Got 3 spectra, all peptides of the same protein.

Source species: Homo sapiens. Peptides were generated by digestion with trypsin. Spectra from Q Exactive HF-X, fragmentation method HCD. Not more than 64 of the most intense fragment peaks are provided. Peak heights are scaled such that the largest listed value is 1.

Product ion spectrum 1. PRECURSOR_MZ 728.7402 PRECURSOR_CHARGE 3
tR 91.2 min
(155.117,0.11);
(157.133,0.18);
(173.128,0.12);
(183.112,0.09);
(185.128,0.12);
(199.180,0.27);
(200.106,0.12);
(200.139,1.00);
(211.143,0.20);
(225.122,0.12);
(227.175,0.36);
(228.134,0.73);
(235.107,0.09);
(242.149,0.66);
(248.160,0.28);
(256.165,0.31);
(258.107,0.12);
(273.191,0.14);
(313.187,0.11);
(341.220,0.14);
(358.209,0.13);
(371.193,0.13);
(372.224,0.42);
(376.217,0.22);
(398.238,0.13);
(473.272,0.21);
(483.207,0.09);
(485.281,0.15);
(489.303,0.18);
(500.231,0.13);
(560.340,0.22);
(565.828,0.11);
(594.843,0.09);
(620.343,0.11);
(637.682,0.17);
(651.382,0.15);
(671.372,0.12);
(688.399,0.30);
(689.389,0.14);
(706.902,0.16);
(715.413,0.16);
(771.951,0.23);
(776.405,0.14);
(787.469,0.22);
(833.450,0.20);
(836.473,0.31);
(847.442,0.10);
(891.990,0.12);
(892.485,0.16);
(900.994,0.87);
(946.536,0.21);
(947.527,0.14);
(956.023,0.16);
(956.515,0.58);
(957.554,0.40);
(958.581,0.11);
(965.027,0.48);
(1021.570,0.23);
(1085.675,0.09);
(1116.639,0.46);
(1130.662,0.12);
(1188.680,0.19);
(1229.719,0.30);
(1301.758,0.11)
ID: AALQEELQLCKGLVQALQTK [high, 99%]
Peaks accounted for:
m/z 900.994: y16 2+
m/z 242.149: int LQ
m/z 956.515: y17-NH3 2+
m/z 965.027: y17 2+
m/z 836.473: y15 2+
m/z 256.165: b3
m/z 688.399: y6
m/z 248.160: y2
m/z 771.951: y14 2+
m/z 1021.570: y18 2+
m/z 787.469: y7
m/z 560.340: y5
m/z 376.217: y3
m/z 1188.680: y11
m/z 489.303: y4
m/z 157.133: int AL-CO
m/z 892.485: y16-NH3 2+
m/z 715.413: y13 2+
m/z 956.023: y17-H2O 2+
m/z 706.902: y13-NH3 2+
m/z 651.382: y12 2+
m/z 500.231: int LQEE
m/z 371.193: int LQE
m/z 358.209: y3-H2O
m/z 891.990: y16-H2O 2+
m/z 185.128: int AL
m/z 258.107: int QE
m/z 671.372: y6-NH3
m/z 1301.758: y12
m/z 313.187: int ALQ
m/z 594.843: y11 2+
m/z 1085.675: y10
Probably co-isolated: NIIGLLNVFTPQK (2+), giving b2 228.134, b3 341.220, y3 372.224, b4 398.238, y4 473.272, y5 620.343, y7 833.450, y8 946.536, y10 1116.639, y11 1229.719

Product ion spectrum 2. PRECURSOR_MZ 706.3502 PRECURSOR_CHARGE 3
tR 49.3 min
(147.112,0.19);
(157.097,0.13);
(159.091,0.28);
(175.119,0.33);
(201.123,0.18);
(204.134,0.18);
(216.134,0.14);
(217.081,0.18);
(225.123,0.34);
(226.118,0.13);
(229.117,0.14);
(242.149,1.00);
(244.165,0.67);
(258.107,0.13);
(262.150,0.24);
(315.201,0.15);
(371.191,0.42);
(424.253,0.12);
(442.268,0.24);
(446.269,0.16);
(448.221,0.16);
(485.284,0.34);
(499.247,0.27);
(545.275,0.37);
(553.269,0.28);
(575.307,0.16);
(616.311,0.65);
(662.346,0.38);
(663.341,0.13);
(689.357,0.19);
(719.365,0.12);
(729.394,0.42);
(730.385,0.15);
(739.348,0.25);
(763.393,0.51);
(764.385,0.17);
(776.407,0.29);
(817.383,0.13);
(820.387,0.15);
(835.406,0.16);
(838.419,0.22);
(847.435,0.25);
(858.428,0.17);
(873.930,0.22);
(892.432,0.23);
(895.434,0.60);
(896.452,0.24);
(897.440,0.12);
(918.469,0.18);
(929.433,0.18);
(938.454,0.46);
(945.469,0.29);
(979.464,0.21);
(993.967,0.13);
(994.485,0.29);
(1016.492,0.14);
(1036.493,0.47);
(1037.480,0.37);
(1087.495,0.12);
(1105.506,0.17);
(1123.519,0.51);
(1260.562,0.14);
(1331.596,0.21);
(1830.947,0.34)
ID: LQELSSKADEASELACPTPK [high, 99%]
Peaks accounted for:
m/z 242.149: b2
m/z 244.165: y2
m/z 616.311: y6
m/z 938.454: y18 2+
m/z 729.394: y7
m/z 371.191: b3
m/z 545.275: y5
m/z 225.123: b2-NH3
m/z 945.469: y9
m/z 442.268: y4
m/z 873.930: y17 2+
m/z 1331.596: y13
m/z 147.112: y1
m/z 929.433: y18-H2O 2+
m/z 858.428: y8
m/z 1260.562: y12
m/z 1016.492: y10
m/z 993.967: y19-NH3 2+
m/z 817.383: y16 2+
m/z 424.253: y4-H2O

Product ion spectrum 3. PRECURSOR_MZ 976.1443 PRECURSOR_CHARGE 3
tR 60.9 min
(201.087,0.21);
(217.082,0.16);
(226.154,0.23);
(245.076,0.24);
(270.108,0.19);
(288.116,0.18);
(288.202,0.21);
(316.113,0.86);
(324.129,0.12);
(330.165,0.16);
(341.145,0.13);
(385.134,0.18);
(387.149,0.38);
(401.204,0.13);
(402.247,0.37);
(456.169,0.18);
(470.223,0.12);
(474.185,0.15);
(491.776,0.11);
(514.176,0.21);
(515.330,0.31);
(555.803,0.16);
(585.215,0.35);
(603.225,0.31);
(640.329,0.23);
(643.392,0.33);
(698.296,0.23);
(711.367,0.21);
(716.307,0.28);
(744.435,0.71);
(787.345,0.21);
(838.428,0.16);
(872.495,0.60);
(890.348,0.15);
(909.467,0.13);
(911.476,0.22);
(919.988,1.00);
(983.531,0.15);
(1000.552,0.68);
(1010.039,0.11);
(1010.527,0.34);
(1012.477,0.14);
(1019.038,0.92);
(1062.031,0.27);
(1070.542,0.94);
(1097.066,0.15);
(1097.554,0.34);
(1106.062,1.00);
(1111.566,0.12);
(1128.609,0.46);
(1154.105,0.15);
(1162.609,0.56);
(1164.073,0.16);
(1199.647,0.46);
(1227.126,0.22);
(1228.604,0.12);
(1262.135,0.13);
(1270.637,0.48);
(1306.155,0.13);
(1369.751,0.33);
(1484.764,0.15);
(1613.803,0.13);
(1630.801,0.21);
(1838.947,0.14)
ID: ADEASELACPTPKEDGLAQQQTQLNLR [high, 99%]
Peaks accounted for:
m/z 919.988: y16 2+
m/z 1106.062: y20 2+
m/z 1070.542: y19 2+
m/z 1019.038: y18 2+
m/z 316.113: b3
m/z 744.435: y6
m/z 1000.552: y8
m/z 872.495: y7
m/z 1162.609: y21 2+
m/z 1270.637: y23 2+
m/z 1128.609: y9
m/z 1199.647: y10
m/z 387.149: b4
m/z 402.247: y3
m/z 585.215: b6-H2O
m/z 1097.554: y20-NH3 2+
m/z 1010.527: y18-NH3 2+
m/z 1369.751: y12
m/z 643.392: y5
m/z 603.225: b6
m/z 515.330: y4
m/z 716.307: b7
m/z 1062.031: y19-NH3 2+
m/z 245.076: int DE
m/z 640.329: int PKEDGL
m/z 226.154: int PK
m/z 698.296: b7-H2O
m/z 1227.126: y22 2+
m/z 911.476: y16-NH3 2+
m/z 288.202: y2
m/z 201.087: int EA
m/z 787.345: b8
m/z 288.116: a3
m/z 456.169: b5-H2O
m/z 217.082: int SE
m/z 555.803: y9-H2O 2+
m/z 330.165: int SEL
m/z 474.185: b5
m/z 1097.066: y20-H2O 2+
m/z 1484.764: y13
m/z 890.348: b9
m/z 983.531: y8-NH3
m/z 1262.135: y23-NH3 2+
m/z 1613.803: y14
m/z 401.204: int ASEL
m/z 1306.155: y24 2+
m/z 470.223: int PKED
m/z 1010.039: y18-H2O 2+
m/z 491.776: y8-H2O 2+

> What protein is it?
Fatty acid synthase (FASN, P49327).